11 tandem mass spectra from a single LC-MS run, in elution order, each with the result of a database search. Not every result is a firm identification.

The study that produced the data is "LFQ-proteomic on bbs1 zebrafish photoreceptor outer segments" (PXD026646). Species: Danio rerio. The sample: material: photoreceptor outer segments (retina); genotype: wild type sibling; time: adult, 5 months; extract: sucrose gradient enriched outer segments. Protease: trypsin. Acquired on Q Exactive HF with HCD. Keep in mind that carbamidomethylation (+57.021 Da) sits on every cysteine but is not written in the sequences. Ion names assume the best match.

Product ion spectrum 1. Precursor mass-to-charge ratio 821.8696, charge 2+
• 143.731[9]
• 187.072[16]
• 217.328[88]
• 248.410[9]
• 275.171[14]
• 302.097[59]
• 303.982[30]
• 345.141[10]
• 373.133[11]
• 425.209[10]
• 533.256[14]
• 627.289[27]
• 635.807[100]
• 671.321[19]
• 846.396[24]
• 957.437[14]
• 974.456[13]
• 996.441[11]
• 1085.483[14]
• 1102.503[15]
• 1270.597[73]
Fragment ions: y11²⁺ (635.807) | y11 (1270.597) | b3 (302.097) | y11-NH3²⁺ (627.289) | y7 (846.396) | y12²⁺ (671.321) | b2 (187.072) | y9 (1102.503) | y4 (533.256) | y9-NH3 (1085.483) | y8-NH3 (957.437) | y2 (275.171) | y8 (974.456) | b4 (373.133) | a4 (345.141)
Best match: GEDAPAQQQNAEEQK (prob. 99%)
Mods: none
Formula: C65H103N21O29
Precursor mass error: +1.0 ppm
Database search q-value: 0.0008

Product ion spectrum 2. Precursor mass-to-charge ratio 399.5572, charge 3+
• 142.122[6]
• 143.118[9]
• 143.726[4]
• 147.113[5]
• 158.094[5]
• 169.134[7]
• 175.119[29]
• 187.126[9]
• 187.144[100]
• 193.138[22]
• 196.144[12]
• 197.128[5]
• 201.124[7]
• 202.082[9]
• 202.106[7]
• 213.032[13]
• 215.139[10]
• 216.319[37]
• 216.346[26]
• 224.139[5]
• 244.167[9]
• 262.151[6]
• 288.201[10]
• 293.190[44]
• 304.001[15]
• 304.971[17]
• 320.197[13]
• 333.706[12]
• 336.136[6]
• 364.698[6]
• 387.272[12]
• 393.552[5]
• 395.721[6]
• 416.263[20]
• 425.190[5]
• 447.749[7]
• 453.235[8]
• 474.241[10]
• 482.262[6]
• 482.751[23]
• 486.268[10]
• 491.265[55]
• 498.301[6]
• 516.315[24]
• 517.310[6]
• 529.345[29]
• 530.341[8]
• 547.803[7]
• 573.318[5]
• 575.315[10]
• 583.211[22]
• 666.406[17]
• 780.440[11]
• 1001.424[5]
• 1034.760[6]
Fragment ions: a2 (187.144) | y8²⁺ (491.265) | y1 (175.119) | y4 (529.345) | y8-NH3²⁺ (482.751) | y3 (416.263) | y5 (666.406) | y5²⁺ (333.706) | y6 (780.440) | b2 (215.139) | y2 (288.201) | int SN (202.082) | y7²⁺ (447.749) | y9²⁺ (547.803) | int LS (201.124) | y8-H2O²⁺ (482.262) | y1-NH3 (158.094) | precursor-NH3³⁺ (393.552) | b2-H2O (197.128)
Best match: TLSNNHLQIR with an M+1 precursor (prob. 99%)
Mods: none
Formula: C50H86N18O16
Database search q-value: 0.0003

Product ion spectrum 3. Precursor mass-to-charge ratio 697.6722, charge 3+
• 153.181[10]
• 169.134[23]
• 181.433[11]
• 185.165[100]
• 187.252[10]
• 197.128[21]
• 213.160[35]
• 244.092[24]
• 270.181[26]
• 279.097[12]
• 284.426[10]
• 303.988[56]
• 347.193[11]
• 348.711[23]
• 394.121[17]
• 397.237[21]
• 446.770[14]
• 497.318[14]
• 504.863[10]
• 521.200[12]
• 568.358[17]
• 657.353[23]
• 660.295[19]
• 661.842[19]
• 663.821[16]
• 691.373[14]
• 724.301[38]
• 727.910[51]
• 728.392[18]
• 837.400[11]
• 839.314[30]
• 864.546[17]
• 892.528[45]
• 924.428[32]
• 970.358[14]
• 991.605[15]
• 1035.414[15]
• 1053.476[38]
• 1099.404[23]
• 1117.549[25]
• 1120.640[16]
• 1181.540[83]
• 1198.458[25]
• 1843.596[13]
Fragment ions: b8 (892.528) | y6 (724.301) | y7 (839.314) | y10 (1198.458) | y9 (1099.404) | b6²⁺ (348.711) | b7²⁺ (397.237) | y6-CH4SO (660.295) | b5 (568.358) | b10 (1120.640) | b9 (991.605) | y8 (970.358) | b8²⁺ (446.770) | b4 (497.318)
Best match: RIQVAQPVVEMDGDEM[Oxidation]TR with an M+1 precursor (prob. 99%)
Mods: oxidation on M16
Formula: C85H144N26O31S2
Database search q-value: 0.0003

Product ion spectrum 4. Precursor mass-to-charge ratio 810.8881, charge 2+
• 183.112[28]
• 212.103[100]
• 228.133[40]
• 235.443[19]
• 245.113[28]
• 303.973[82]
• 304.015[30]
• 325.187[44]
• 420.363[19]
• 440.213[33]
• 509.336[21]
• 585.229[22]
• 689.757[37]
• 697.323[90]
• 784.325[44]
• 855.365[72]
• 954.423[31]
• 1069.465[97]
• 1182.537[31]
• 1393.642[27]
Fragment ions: int NP (212.103) | y9 (1069.465) | y12²⁺ (697.323) | y7 (855.365) | b3 (325.187) | y6 (784.325) | b2 (228.133) | int PNID (440.213) | y10 (1182.537) | y8 (954.423) | y12 (1393.642) | y4 (585.229)
Best match: LNPNIDVAAQN[Deamidated]CYK (prob. 95%)
Mods: deamidation on N11
Formula: C69H109N19O24S
Precursor mass error: +0.2 ppm
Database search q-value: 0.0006

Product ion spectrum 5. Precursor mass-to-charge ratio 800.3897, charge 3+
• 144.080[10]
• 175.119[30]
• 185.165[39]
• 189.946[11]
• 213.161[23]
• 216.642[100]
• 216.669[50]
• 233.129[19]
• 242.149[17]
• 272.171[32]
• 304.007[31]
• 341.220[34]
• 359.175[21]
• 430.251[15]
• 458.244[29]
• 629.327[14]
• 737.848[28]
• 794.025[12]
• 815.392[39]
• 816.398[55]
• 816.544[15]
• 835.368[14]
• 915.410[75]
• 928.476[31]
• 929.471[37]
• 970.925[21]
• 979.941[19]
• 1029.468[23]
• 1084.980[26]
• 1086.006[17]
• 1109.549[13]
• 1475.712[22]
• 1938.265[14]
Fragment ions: y15²⁺ (915.410) | a2 (185.165) | b3 (341.220) | y1 (175.119) | y12²⁺ (737.848) | y18-NH3²⁺ (1084.980) | b2 (213.161) | y17²⁺ (1029.468) | int IMN (359.175) | y16-H2O²⁺ (970.925) | y16²⁺ (979.941)
Best match: VLQVEPEEPDDKEEIMNIDR with an M+1 precursor (prob. 90%)
Mods: none
Formula: C101H164N26O39S
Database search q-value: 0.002

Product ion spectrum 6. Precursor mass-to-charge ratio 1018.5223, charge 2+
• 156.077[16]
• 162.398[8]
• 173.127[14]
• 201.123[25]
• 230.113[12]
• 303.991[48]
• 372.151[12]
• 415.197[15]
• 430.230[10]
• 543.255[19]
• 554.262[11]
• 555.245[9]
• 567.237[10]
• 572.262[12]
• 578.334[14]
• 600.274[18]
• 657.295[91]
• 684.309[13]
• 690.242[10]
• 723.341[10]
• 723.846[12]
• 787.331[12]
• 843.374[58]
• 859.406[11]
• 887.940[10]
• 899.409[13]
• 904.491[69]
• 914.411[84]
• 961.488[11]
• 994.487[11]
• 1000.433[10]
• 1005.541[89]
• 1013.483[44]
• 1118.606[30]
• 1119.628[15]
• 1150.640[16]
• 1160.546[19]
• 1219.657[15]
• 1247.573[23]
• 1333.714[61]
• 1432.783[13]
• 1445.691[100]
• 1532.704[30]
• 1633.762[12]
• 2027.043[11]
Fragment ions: y9 (1005.541) | y8 (904.491) | y12 (1333.714) | b10-NH3 (1013.483) | b2 (201.123) | y11 (1219.657) | a2 (173.127) | y5 (578.334) | y13 (1432.783) | b9-H2O (899.409) | int NTIT (430.230)
Best match: SLASEDVNTITPTQGFNIK with an M+1 precursor (prob. 90%)
Mods: none
Formula: C88H143N23O32
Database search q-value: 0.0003

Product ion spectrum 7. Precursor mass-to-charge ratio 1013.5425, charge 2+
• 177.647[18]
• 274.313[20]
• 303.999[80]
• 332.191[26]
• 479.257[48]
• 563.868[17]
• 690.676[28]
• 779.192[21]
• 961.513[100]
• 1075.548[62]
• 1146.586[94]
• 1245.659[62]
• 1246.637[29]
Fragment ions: y10 (961.513) | y12 (1146.586) | y13 (1245.659) | y11 (1075.548) | y5 (479.257) | y4 (332.191)
Best match: TVAGPLNQVANPNSAIFGGAK (prob. 90%)
Mods: none
Formula: C89H144N26O28
Precursor mass error: +3.0 ppm
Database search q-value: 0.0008

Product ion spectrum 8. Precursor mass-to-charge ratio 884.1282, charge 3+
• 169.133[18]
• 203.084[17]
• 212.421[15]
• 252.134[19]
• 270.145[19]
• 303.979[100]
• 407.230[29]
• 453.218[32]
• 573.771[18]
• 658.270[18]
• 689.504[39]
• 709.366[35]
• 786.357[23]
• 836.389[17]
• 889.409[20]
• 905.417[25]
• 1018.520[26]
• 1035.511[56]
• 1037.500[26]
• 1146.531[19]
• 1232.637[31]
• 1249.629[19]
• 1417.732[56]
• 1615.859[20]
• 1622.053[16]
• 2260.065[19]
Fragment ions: y10 (1035.511) | y14 (1417.732) | y14²⁺ (709.366) | b9-H2O²⁺ (453.218) | b12 (1232.637) | y3 (407.230) | b10-H2O (1018.520) | b9-H2O (905.417) | y12 (1249.629) | int PAT (270.145) | int PAT-H2O (252.134) | b8 (836.389) | b4-H2O²⁺ (203.084)
Best match: NNGHSVQVSIPVPATISGGNLAEPYK with an M+1 precursor (prob. 60%)

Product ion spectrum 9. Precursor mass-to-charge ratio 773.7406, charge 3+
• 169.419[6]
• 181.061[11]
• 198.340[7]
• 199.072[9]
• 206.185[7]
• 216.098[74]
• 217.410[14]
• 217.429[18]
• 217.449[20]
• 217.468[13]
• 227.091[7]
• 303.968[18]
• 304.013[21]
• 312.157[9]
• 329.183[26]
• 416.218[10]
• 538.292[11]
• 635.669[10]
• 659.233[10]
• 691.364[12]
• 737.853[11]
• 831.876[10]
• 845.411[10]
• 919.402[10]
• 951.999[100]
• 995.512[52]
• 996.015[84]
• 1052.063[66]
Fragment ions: y17²⁺ (951.999) | y18²⁺ iso1 (996.015) | b2 (216.098) | y19²⁺ (1052.063) | y18²⁺ (995.512) | b3 (329.183) | y4 (538.292) | b4 (416.218) | b2-NH3 (199.072) | b3-NH3 (312.157)
Best match: SQLSPTELLERPSGGIDSYLR with an M+1 precursor (prob. 60%)

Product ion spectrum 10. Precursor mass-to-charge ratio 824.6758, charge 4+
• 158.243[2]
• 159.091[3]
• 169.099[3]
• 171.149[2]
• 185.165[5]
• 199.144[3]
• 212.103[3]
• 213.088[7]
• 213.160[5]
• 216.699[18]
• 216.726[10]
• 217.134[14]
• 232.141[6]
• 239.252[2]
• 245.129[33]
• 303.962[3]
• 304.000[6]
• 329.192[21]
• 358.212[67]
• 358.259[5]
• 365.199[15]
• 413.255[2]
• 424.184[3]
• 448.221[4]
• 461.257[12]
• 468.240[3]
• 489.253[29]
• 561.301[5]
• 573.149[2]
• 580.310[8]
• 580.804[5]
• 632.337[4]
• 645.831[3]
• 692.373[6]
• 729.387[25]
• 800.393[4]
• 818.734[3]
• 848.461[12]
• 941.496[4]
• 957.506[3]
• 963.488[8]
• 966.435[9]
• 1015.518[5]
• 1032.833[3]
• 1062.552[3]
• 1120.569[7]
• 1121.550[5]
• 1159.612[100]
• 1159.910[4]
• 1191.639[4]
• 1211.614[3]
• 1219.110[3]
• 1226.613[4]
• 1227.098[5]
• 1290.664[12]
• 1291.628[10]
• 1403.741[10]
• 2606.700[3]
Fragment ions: y7 (729.387) | y7²⁺ (365.199) | b20²⁺ (1120.569) | y2 (232.141) | y5 (561.301) | y6 (632.337) | b17-H2O²⁺ (941.496) | b22²⁺ (1226.613) | y4 (448.221) | Imm-W (159.091) | y9 (957.506) | b2 (199.144) | a2 (171.149)
Best match: VVLSLEHGVWAPNVHFNEPNPDIPALTDGR with an M+2 precursor (prob. 85%)
Mods: none
Formula: C149H225N41O44
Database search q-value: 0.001

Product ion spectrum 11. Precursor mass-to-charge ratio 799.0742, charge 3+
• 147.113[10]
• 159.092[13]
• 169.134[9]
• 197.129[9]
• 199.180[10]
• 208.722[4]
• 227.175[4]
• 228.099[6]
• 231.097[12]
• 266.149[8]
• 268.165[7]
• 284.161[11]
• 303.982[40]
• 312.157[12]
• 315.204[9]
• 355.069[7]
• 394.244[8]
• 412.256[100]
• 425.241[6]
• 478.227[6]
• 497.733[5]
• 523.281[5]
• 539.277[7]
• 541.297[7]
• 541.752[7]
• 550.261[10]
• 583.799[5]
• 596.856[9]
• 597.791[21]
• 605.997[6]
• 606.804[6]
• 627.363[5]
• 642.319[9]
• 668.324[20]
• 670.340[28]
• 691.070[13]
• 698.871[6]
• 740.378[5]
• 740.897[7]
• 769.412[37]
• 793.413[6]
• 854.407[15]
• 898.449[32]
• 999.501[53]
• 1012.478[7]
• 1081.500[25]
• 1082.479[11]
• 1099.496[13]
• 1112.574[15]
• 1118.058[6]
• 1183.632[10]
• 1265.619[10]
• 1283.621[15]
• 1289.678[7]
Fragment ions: y4 (412.256) | y9 (999.501) | y7 (769.412) | y8 (898.449) | y6 (670.340) | b10-H2O (1081.500) | b6 (668.324) | b12 (1283.621) | y10 (1112.574) | b7 (854.407) | Imm-W (159.092) | b10 (1099.496) | int TE (231.097) | b3 (312.157) | a3 (284.161) | b10-NH3 (1082.479) | y1 (147.113) | b12-H2O (1265.619) | y11 (1183.632) | y3 (315.204) | b2 (197.129) | a2 (169.134) | int PPA (266.149) | y4-H2O (394.244) | y5 (541.297) | b5 (539.277) | b9 (1012.478) | b4 (425.241) | y11-NH3²⁺ (583.799) | y5-H2O (523.281)
Best match: PVDINEWTGSLALTEVEEPPAK (prob. 99%)
Mods: none
Formula: C107H167N25O37
Precursor mass error: +2.2 ppm
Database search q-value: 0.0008